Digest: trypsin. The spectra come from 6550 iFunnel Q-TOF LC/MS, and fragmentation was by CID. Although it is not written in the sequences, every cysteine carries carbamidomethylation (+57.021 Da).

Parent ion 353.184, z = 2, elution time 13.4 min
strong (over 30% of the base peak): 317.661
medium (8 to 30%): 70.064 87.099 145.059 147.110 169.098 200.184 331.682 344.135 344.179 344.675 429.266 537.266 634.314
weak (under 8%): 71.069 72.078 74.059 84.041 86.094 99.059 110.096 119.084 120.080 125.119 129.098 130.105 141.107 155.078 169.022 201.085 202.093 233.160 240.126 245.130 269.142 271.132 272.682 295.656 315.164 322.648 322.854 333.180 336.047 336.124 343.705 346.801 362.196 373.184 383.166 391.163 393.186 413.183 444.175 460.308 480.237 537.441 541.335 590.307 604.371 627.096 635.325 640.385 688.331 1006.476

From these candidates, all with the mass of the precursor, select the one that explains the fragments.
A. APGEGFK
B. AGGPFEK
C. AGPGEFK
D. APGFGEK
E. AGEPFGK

D = APGFGEK. Matching b and y ions: 7 for A, 3 for B, 4 for C, 9 for D and 3 for E.

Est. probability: 98%
Fragment matches: 147.110 = y1, 333.180 = y3, 480.237 = y4, 537.266 = y5, 269.142 = y5++, 634.314 = y6, 317.661 = y6++, 169.098 = b2, 373.184 = b4, 315.164 = y3-H2O, 344.179 = precursor-H2O++, 344.675 = precursor-NH3++, 70.064 = imm(P), 120.080 = imm(F)